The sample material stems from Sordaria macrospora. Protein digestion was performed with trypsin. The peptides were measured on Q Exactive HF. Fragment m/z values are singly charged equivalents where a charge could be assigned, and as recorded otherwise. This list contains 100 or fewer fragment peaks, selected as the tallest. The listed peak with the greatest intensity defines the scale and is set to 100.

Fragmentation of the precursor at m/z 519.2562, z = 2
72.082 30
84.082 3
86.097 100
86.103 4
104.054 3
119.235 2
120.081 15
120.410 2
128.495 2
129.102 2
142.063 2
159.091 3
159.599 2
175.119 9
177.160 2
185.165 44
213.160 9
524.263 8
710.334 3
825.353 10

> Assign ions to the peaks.
- 175.12: y1
- 524.26: y3
- 710.33: y5
- 825.35: y6
- 213.16: b2
- 185.17: a2
- 72.08: immonium V
- 86.10: immonium L/I
- 159.09: immonium W

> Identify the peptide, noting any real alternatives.
LVDADYWR
Estimated confidence: 98%

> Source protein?
Serine peptidase (SMACR_09286, A0A8S8ZHI9), residues 413 to 420.

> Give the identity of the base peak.
The annotation at m/z 86.097 is immonium L/I, which stands for the immonium ion of leucine or isoleucine.

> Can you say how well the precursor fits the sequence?
The m/z calculates to 519.2562, so the error is +0.1 ppm.

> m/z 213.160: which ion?
The ion b2 accounts for m/z 213.160: the first 2 residues (LV), charge 1+.